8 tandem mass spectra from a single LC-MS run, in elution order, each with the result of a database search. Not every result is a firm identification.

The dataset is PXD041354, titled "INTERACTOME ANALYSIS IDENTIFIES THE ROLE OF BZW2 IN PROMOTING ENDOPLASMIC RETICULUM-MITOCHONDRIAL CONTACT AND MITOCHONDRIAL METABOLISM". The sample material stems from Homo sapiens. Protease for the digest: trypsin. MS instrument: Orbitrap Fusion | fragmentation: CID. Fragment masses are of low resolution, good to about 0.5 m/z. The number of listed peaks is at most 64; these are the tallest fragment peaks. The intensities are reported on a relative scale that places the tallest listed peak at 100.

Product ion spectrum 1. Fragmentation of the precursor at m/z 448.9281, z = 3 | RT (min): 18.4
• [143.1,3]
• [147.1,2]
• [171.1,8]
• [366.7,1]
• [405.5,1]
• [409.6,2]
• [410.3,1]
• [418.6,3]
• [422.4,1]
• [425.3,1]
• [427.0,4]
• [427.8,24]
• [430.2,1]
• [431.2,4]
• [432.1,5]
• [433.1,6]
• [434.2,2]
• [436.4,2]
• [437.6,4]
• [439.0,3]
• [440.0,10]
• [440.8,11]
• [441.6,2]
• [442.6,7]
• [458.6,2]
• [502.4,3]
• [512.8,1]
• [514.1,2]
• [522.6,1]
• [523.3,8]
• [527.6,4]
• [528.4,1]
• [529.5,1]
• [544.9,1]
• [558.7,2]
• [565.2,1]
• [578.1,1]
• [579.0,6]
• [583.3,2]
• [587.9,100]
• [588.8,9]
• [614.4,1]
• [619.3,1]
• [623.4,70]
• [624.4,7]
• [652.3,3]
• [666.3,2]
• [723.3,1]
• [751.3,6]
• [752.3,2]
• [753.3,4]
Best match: VAEELALEQAK[Label:13C(6)15N(2)]K[Label:13C(6)15N(2)] - 99%
Modifications: a heavy SILAC label on K11 and a heavy SILAC label on K12
Precursor mass error: -0.5 ppm
Explained intensity: 54%
From protein: MICOS complex subunit MIC19 (CHCHD3, Q9NX63)
Fragment ions: 143.1 a2; 171.1 b2; 523.3 y9^2; 587.9 y10^2; 623.4 y11^2

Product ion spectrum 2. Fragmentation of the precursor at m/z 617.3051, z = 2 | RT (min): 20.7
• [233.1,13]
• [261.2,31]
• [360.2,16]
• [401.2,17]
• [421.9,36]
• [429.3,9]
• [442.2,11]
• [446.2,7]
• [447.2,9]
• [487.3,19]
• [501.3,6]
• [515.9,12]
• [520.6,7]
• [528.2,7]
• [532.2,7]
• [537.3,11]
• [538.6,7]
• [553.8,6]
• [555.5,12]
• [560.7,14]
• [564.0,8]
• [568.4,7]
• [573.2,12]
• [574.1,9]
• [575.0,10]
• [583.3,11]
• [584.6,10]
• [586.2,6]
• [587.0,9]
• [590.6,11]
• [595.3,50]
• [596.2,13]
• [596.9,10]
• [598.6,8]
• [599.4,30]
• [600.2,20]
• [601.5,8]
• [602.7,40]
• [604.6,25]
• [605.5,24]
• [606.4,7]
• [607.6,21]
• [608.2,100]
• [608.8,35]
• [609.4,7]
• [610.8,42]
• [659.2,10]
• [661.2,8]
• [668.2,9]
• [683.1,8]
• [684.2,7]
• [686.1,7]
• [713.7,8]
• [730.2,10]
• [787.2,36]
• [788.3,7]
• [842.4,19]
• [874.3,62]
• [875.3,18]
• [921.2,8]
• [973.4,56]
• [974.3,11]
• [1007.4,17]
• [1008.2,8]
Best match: LFVSGAC[Carbamidomethyl]DASAK[Label:13C(6)15N(2)] - 99%
Modifications: carbamidomethylation on C7 and a heavy SILAC label on K12
Precursor mass error: +0.5 ppm
Explained intensity: 39%
From protein: Guanine nucleotide-binding protein G(I)/G(S)/G(T) subunit beta-1 (GNB1, P62873)
Fragment ions: 233.1 a2; 261.2 b2; 360.2 b3; 429.3 b4-H2O; 447.2 b4; 487.3 y10^2; 560.7 y11^2; 608.2 precursor-H2O^2; 659.2 y6; 730.2 y7; 787.2 y8; 788.3 y8 13C; 874.3 y9; 875.3 y9 13C; 921.2 b9; 973.4 y10; 974.3 y10 13C

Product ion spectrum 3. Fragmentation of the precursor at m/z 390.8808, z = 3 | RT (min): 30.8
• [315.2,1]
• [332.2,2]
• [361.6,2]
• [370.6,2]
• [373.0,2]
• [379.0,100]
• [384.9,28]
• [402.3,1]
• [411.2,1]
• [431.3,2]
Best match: EK[Label:13C(6)15N(2)]FEPTVFR[Label:13C(6)15N(4)] - 65% or something else - 35%
Fragment ions: 332.2 y2; 361.6 b6-H2O^2; 384.9 precursor-H2O^3; 431.3 y3

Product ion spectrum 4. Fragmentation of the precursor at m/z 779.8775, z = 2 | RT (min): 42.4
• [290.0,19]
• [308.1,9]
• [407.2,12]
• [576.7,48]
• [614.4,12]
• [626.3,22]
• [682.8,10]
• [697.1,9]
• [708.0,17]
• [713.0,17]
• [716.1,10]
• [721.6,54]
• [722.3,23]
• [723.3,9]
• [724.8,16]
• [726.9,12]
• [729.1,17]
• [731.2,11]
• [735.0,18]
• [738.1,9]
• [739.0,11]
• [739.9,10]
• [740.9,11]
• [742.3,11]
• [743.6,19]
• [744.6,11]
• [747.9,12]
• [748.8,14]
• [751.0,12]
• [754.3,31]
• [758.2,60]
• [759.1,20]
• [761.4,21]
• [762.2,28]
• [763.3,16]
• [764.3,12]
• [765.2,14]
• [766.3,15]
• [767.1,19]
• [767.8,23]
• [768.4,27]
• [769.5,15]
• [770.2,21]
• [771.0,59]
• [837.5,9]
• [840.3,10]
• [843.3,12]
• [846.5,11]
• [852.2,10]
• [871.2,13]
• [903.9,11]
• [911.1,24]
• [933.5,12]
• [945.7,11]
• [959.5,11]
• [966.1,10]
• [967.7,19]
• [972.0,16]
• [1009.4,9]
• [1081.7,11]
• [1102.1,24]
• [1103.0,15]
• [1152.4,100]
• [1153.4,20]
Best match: [Carbamyl]-TYVPALEQSADGHK - 85% or something else - 15%
Modifications: carbamylation on the N-terminus
Precursor mass error: -1.2 ppm
Explained intensity: 27%
From protein: RNA-binding protein 10 (RBM10, P98175)
Fragment ions: 290.0 b2-H2O; 308.1 b2; 407.2 b3; 576.7 y11^2; 614.4 y6; 626.3 y12^2; 708.0 y13^2; 742.3 y7; 771.0 precursor-H2O^2; 1152.4 y11; 1153.4 y11 13C

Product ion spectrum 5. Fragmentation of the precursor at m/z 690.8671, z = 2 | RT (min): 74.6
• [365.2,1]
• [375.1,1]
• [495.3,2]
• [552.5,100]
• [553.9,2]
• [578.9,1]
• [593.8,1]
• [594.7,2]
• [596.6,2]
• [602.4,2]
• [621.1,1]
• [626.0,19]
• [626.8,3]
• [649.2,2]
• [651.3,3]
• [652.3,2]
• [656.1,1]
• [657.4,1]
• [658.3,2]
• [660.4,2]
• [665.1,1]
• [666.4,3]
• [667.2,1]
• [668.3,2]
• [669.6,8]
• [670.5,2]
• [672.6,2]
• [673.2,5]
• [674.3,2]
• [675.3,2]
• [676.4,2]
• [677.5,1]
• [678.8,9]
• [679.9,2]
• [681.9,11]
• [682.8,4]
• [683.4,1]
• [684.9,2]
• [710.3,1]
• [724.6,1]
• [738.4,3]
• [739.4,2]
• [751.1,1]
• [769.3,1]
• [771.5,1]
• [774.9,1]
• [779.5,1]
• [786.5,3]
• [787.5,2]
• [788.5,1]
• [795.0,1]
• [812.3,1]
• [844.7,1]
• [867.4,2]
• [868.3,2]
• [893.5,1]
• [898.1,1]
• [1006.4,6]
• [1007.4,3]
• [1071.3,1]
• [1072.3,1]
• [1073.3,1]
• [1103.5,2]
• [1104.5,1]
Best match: unassigned

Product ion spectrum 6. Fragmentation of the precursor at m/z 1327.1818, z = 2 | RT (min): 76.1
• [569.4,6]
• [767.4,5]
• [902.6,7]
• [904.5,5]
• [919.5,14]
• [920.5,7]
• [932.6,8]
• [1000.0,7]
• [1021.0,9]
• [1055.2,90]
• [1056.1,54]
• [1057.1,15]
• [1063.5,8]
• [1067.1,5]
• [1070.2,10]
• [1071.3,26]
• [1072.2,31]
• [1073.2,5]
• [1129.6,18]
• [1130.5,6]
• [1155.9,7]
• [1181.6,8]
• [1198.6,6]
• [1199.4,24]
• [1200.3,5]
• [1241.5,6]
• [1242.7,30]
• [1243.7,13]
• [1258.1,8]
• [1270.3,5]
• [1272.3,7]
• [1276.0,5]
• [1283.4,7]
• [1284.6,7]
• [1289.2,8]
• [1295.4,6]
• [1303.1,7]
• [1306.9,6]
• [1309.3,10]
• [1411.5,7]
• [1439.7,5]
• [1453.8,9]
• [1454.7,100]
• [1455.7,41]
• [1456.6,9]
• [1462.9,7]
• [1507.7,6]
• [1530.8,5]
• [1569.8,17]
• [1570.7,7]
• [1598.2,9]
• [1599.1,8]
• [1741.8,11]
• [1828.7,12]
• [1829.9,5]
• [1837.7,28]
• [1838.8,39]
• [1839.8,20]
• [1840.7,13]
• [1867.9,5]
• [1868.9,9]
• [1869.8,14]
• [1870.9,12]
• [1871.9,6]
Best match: VSFSYAGLSGDDPDLGPAHVVTVIAR[Label:13C(6)15N(4)] - 90%
Modifications: a heavy SILAC label on R26
Precursor mass error: +2.5 ppm
Explained intensity: 36%
From protein: Transmembrane protein 43 (TMEM43, Q9BTV4)
Fragment ions: 569.4 y5; 767.4 y7; 904.5 y8; 1000.0 y20^2; 1129.6 y11; 1130.5 y11 13C; 1199.4 b12; 1200.3 b12 13C; 1242.7 y12; 1243.7 y12 13C; 1411.5 b14; 1454.7 y14; 1455.7 y14 13C; 1569.8 y15; 1570.7 y15 13C; 1741.8 y17; 1828.7 y18; 1829.9 y18 13C; 1868.9 b19-H2O

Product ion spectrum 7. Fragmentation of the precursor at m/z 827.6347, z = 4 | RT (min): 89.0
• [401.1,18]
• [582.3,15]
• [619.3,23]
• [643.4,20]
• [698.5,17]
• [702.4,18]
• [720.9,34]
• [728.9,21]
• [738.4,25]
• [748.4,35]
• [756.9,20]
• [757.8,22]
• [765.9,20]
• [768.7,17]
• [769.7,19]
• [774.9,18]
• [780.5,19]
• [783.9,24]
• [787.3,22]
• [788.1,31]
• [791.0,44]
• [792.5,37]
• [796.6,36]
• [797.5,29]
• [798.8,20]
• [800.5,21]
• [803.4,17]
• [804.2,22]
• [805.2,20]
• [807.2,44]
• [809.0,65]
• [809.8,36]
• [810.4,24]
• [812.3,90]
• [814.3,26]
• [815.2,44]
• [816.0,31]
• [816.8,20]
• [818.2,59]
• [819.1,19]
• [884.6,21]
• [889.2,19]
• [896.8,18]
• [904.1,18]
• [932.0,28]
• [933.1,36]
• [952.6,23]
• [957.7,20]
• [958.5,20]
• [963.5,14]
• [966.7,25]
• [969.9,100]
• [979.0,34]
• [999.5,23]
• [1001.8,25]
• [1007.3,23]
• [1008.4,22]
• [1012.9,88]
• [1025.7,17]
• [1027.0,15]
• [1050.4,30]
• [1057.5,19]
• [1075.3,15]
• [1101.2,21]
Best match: [Carbamyl]-DIENQYETQITQIEHEVSSSGQEVQSSAK - 30% or something else - 70%
Fragment ions: 401.1 b3; 619.3 y6; 643.4 b5; 748.4 y7; 780.5 y15^2; 969.9 y26^3; 1012.9 y27^3; 1057.5 b17^2; 1101.2 b18^2

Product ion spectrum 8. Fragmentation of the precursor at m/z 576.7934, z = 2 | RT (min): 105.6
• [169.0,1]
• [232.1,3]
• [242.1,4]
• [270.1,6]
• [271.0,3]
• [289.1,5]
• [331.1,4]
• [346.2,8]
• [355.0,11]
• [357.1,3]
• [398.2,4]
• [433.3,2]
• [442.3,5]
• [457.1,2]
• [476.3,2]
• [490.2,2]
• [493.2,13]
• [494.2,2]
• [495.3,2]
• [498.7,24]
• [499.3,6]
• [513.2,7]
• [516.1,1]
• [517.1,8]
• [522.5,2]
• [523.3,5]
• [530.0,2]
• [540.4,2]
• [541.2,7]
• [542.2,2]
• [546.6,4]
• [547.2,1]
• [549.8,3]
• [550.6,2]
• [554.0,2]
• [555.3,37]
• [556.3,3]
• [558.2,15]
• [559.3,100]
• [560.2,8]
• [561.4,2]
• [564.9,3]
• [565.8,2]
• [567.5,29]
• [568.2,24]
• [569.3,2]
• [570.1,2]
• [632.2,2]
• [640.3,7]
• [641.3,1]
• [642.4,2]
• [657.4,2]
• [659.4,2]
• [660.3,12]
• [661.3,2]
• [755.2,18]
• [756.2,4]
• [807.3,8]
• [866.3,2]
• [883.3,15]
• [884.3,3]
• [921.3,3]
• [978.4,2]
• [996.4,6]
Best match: [Carbamyl]-LLQDFFNGR - 90%
Modifications: carbamylation on the N-terminus
Precursor mass error: -0.1 ppm
Explained intensity: 39%
From protein: Heat shock 70 kDa protein 1A (HSPA1A, P0DMV8)
Fragment ions: 232.1 y2; 242.1 a2; 270.1 b2; 346.2 y3; 398.2 b3; 442.3 y7^2; 493.2 y4; 494.2 y4 13C; 498.7 y8^2; 513.2 b4; 567.5 precursor-H2O^2; 640.3 y5; 641.3 y5 13C; 660.3 b5; 661.3 b5 13C; 755.2 y6; 756.2 y6 13C; 807.3 b6; 883.3 y7; 884.3 y7 13C; 921.3 b7; 996.4 y8